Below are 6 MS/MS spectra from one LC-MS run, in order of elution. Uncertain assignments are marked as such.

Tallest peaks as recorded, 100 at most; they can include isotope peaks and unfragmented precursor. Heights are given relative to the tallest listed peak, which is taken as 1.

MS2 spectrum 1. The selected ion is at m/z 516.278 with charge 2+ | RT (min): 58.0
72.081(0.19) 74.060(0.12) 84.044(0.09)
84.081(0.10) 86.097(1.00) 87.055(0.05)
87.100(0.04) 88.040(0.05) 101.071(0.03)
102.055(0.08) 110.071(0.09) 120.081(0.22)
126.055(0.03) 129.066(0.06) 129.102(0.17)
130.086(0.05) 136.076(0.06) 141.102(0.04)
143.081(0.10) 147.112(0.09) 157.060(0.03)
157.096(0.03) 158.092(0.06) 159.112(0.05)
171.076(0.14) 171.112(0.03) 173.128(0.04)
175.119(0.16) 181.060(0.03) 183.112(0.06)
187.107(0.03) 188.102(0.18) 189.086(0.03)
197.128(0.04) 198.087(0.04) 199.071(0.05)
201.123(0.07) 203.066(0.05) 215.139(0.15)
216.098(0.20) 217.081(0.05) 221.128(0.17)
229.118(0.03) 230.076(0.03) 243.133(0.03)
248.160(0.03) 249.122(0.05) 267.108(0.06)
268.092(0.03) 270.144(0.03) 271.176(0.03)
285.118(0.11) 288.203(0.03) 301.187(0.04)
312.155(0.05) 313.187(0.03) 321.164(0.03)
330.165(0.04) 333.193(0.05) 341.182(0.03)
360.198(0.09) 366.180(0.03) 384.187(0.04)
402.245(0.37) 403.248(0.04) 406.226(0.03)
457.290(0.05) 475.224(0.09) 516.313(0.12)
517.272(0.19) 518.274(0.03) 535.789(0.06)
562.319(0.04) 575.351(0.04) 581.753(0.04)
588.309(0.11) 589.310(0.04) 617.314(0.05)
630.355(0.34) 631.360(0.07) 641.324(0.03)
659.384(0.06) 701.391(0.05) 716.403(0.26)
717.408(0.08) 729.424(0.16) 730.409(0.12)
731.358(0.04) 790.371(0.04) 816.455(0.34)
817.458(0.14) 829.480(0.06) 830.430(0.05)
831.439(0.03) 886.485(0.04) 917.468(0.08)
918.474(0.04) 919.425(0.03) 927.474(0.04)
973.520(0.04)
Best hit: ISEIIDAGGR selected as M+1 - very likely
Intensity explained: 26%; Bond coverage: 7 of 9; Precursor neutral mass: 1030.541 Da (M+1 peak); Order taken from the database: A7-G9
Identified fragments:
mz,ion
84.044,immonium E-H2O
86.097,immonium L/I
87.100,immonium L/I isotope
88.040,immonium D
102.055,immonium E
158.092,y1-NH3
173.128,a2
175.119,y1
183.112,b2-H2O
201.123,b2
312.155,b3-H2O
330.165,b3
360.198,y4
475.224,y5
588.309,y6
589.310,y6 isotope
701.391,y7
830.430,y8
831.439,y8 isotope
917.468,y9
918.474,y9 isotope
Probable co-eluting peptide: NTSVLDGGLR (2+), giving b2 216.098, y2 288.203, y4 402.245, y5 517.272, y6 630.355, y7 729.424, y8 816.455

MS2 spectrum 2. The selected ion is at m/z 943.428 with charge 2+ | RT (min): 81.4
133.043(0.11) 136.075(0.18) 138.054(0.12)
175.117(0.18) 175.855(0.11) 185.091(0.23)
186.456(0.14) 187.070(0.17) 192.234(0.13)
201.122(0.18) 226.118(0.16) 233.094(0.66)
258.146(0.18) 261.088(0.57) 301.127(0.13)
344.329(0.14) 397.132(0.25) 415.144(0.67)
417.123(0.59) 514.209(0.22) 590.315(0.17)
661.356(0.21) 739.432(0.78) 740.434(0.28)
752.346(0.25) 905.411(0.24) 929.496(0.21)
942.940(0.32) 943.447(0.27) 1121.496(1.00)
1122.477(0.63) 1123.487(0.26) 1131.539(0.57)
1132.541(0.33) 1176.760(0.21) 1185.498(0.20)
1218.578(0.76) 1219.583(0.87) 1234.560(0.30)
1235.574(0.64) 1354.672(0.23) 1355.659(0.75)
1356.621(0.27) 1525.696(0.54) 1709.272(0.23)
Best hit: DADDIHSSDINWQNVR selected as M+1 - very likely
Intensity explained: 28%; Bond coverage: 7 of 15; Precursor neutral mass: 1884.841 Da (M+1 peak); Order taken from the database: D1-A2, S8-D9, I10-V15
Identified fragments:
mz,ion
175.117,y1
187.070,b2
417.123,b4
929.496,y7
1131.539,y9
1132.541,y9 isotope
1218.578,y10
1219.583,y10 isotope
1355.659,y11

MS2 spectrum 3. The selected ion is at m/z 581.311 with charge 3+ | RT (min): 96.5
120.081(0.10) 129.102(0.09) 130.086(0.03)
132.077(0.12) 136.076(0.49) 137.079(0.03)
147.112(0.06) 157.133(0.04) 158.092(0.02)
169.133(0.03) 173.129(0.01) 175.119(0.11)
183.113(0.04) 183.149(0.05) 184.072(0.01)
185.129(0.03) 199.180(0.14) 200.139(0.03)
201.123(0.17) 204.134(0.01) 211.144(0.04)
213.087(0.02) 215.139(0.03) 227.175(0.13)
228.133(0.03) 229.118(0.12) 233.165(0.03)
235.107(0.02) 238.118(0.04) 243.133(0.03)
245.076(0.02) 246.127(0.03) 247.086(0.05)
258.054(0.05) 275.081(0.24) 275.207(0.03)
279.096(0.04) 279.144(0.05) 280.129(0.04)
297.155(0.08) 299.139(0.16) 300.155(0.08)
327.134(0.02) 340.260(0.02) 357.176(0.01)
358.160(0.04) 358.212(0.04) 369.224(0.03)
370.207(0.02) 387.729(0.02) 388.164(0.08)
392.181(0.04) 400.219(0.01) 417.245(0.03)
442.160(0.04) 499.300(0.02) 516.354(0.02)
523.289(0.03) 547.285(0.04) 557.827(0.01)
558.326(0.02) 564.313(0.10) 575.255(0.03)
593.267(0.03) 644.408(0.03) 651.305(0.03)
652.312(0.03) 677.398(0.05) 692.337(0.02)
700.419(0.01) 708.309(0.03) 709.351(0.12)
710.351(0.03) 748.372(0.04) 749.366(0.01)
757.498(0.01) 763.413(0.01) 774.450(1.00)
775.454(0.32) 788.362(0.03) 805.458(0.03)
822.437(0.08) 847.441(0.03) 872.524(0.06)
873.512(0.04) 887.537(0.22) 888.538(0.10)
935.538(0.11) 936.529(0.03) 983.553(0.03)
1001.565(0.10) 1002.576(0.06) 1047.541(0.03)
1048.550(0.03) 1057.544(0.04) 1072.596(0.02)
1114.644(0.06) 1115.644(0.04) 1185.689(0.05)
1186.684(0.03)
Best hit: YYDLALEDLQQIKK selected as M+2 - near certain
Intensity explained: 25%; Bond coverage: 11 of 13; Precursor neutral mass: 1740.911 Da (M+2 peak); Order taken from the database: Q11-I12
Identified fragments:
mz,ion
129.102,y1-H2O
130.086,y1-NH3
136.076,immonium Y
137.079,immonium Y isotope
147.112,y1
275.207,y2
299.139,a2
300.155,internal DLA
327.134,b2
357.176,internal DLQ
358.160,internal LED
370.207,internal LQQ
392.181,internal YDL
442.160,b3
516.354,y4
557.827,y9 2+
558.326,y9 2+ isotope
644.408,y5
757.498,y6
872.524,y7
983.553,y8-H2O
1001.565,y8
1002.576,y8 isotope
1114.644,y9
1115.644,y9 isotope
1185.689,y10
1186.684,y10 isotope

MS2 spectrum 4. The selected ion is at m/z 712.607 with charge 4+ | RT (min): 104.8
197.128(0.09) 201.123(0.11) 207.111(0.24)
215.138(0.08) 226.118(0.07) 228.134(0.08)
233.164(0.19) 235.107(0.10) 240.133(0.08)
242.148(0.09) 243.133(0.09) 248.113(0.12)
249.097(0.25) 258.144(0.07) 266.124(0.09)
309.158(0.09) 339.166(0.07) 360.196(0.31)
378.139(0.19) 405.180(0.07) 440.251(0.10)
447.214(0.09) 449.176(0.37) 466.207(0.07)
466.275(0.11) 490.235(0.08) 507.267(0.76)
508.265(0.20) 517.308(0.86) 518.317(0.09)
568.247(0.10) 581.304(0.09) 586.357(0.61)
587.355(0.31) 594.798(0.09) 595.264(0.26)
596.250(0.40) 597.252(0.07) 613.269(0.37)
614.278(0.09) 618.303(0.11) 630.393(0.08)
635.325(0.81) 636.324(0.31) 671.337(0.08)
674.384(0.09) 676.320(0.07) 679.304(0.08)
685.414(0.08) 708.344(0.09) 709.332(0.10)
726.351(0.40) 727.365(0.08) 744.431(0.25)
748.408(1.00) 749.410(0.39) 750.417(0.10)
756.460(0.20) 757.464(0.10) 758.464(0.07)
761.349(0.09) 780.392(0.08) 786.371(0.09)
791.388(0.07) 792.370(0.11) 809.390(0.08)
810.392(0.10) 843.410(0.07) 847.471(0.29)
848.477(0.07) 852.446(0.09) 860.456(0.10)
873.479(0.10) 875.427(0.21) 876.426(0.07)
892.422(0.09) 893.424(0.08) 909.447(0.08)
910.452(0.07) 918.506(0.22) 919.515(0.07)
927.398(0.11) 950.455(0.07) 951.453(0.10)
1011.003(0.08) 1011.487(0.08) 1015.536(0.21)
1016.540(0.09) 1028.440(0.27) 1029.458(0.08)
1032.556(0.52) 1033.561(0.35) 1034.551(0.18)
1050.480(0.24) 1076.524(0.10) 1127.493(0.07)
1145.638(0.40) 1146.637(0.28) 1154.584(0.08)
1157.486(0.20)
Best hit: QHEAFITTTDANDEKINAVLQFANR selected as M+1 - likely; else QHEAFITTTDAN(+0.98)DEKINAVLQFANR - long shot
Either deamidation, or the instrument picked a heavier isotope.
Precursor neutral mass: 2846.399 Da (M+1 peak)
Identified fragments, assuming the first:
mz,ion
197.128,internal IT-H2O
215.138,internal IT
228.134,internal IN
240.133,internal EK-H2O
242.148,internal LQ
248.113,b2-H2O
249.097,b2-NH3
258.144,internal EK
266.124,b2
360.196,y3
378.139,b3-NH3
449.176,b4-NH3
466.207,b4
490.235,y4-NH3
507.267,y4
595.264,b5-H2O
596.250,b5-NH3
597.252,b5-NH3 isotope
613.269,b5
614.278,b5 isotope
618.303,y5-NH3
635.325,y5
636.324,y5 isotope
708.344,b6-H2O
709.332,b6-NH3
726.351,b6
748.408,y6
749.410,y6 isotope
750.417,y6 2nd isotope
809.390,b7-H2O
810.392,b7-H2O isotope
847.471,y7
848.477,y7 isotope
909.447,y16 2+
918.506,y8
919.515,y8 isotope
951.453,y17-NH3 2+
1011.487,b9-H2O
1015.536,y9-NH3
1016.540,y9-NH3 isotope
1032.556,y9
1033.561,y9 isotope
1127.493,b10-NH3
1145.638,y10
1146.637,y10 isotope

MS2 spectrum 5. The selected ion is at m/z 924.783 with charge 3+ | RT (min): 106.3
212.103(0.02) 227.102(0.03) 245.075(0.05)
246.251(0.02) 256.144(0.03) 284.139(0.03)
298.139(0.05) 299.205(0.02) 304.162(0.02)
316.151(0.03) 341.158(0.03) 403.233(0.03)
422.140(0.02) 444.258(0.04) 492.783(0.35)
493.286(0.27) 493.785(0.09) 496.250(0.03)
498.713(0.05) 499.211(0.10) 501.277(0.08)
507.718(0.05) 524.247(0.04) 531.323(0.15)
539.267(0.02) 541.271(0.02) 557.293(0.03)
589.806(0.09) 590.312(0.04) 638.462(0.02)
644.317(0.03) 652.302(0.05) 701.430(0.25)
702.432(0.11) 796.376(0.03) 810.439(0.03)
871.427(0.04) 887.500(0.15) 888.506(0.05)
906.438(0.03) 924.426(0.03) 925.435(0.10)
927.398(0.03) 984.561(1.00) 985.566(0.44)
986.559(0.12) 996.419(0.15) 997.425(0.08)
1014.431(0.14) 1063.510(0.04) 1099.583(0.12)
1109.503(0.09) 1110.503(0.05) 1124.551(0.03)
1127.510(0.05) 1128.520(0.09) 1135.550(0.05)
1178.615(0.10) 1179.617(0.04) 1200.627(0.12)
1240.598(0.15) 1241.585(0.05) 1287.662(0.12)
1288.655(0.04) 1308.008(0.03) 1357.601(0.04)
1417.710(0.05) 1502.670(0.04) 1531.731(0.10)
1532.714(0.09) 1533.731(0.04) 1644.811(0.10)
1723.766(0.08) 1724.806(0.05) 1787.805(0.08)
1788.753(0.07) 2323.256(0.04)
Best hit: DSIAHQM(+15.99)QSILDESTDPWGIKVER selected as M+1 - near certain
Intensity explained: 77%; Bond coverage: 16 of 23; Precursor neutral mass: 2771.327 Da (M+1 peak); Order taken from the database: D1-I3, A4-H5, M7-Q8, D12-E13, G19-I20, E23-R24
Identified fragments:
mz,ion
245.075,internal DE
256.144,internal PW-CO
284.139,internal PW
298.139,b3-H2O
299.205,internal GIK
304.162,y2
316.151,b3
341.158,internal PWG
403.233,y3
444.258,y7 2+
492.783,y8 2+
493.286,y8 2+ isotope
493.785,y8 2+ 2nd isotope
496.250,a5
498.713,b9-H2O 2+
499.211,b9-NH3 2+
507.718,b9 2+
524.247,b5
531.323,y4
652.302,b6
701.430,y6
702.432,y6 isotope
887.500,y7
888.506,y7 isotope
927.398,b8
984.561,y8
985.566,y8 isotope
996.419,b9-H2O
997.425,b9-H2O isotope
1014.431,b9
1063.510,b10-CH4SO
1099.583,y9
1109.503,b10-H2O
1110.503,b10-H2O isotope
1124.551,y19 2+
1127.510,b10
1128.520,b10 isotope
1200.627,y10
1240.598,b11
1287.662,y11
1288.655,y11 isotope
1531.731,y13
1644.811,y14
1723.766,b16-CH4SO
1787.805,b16

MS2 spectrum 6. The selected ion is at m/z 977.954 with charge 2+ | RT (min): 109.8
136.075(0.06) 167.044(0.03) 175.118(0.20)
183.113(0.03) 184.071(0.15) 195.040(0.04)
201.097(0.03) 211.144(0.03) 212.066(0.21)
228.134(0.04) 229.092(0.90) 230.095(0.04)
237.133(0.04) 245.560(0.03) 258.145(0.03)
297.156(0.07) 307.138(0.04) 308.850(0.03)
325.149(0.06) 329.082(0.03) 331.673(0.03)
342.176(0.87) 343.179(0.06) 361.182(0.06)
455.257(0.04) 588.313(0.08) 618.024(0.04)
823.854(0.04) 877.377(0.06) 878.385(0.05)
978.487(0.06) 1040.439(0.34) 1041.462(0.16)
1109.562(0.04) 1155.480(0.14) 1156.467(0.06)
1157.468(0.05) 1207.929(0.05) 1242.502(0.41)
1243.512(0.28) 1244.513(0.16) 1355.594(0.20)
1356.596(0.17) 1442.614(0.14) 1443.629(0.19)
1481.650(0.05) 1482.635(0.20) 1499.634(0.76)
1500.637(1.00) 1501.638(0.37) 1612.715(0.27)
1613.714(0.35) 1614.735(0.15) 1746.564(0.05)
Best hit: NNLIGSLSDYC(+57.02)ENIADR selected as M+1 - near certain
Intensity explained: 84%; Bond coverage: 12 of 16; Precursor neutral mass: 1953.893 Da (M+1 peak); Order taken from the database: C11-E12, N13-I14, A15-D16
Identified fragments:
mz,ion
136.075,immonium Y
175.118,y1
201.097,a2
212.066,b2-NH3
228.134,internal NL
229.092,b2
230.095,b2 isotope
258.145,internal IGS
325.149,b3-NH3
342.176,b3
343.179,b3 isotope
361.182,y3
455.257,b4
588.313,y5
877.377,y7
878.385,y7 isotope
1040.439,y8
1155.480,y9
1242.502,y10
1243.512,y10 isotope
1244.513,y10 2nd isotope
1355.594,y11
1356.596,y11 isotope
1442.614,y12
1443.629,y12 isotope
1481.650,y13-H2O
1499.634,y13
1500.637,y13 isotope
1501.638,y13 2nd isotope
1612.715,y14
1613.714,y14 isotope

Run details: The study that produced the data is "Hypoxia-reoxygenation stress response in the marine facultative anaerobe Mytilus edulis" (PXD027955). The sample was obtained from Mytilus edulis. Sample details: material: digestive gland mitochondria; extract: phosphoprotein enrichment; treatment: normoxic control. Protein cleavage by trypsin. Instrument used: Q Exactive.